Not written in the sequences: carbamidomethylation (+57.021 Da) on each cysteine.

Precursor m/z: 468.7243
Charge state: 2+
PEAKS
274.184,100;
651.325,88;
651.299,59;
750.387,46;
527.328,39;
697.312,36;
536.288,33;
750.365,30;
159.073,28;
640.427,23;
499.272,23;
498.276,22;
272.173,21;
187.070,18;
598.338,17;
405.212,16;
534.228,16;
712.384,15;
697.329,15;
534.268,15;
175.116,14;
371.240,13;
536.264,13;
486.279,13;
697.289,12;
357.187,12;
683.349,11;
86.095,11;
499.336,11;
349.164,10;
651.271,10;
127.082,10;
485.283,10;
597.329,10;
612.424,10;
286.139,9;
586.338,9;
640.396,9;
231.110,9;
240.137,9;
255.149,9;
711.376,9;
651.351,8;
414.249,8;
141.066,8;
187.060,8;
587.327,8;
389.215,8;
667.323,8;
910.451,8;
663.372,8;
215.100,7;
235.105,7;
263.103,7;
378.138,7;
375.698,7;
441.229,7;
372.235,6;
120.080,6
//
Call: DAVDFDVR, 0.99
Theoretical neutral mass: 935.4349 Da; Bond coverage: 6 of 7; Source protein: Brefeldin A-inhibited guanine nucleotide-exchange protein 1 (ARFGEF1, Q9Y6D6); Position in protein: 1655-1662; Species: Homo sapiens; Precursor neutral mass: 935.434 Da
Marked peaks:
120.080 → imm F
175.116 → y1
187.070 → b2
274.184 → y2
286.139 → b3
375.698 → y6++
389.215 → y3
536.288 → y4
651.299 → y5
750.387 → y6

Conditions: The biological material was derived from Homo sapiens. Sample details: material: induced pluripotent stem cells; strain: 32R1-P32. The digestion used trypsin. The experiment used TripleTOF 5600 as its mass spectrometer.